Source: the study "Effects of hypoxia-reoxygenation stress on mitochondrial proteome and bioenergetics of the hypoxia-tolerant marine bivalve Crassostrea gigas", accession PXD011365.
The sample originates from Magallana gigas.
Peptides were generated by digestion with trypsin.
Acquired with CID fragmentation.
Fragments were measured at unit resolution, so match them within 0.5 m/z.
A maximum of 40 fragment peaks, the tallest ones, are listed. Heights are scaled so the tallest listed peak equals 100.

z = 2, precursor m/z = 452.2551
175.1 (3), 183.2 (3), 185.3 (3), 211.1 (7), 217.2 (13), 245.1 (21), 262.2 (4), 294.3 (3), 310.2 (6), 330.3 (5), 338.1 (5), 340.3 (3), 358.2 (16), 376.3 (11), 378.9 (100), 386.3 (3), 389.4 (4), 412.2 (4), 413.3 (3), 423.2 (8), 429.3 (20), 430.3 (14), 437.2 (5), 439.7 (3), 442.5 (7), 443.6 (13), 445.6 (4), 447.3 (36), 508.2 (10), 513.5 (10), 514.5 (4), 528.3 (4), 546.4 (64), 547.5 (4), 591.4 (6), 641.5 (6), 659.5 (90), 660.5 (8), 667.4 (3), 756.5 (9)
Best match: FPLVANSR - 0.99
Molecular formula: C41H66N12O11; Theoretical neutral mass: 902.4974 Da; Explained intensity: 77%; Cleavages seen: 7 of 7; Precursor neutral mass: 902.496 Da; Residues the ladder does not order: none
Peak identities: y1 175.1, a2 217.2, b2 245.1, y2 262.2, b3-H2O 340.3, b3 358.2, y3 376.3, y7++ 378.9, a4 or y4-H2O 429.3, prec-H2O++ 443.6, y4 447.3, y5 546.4, y5 isotope 547.5, y6-H2O 641.5, y6 659.5, y6 isotope 660.5, y7 756.5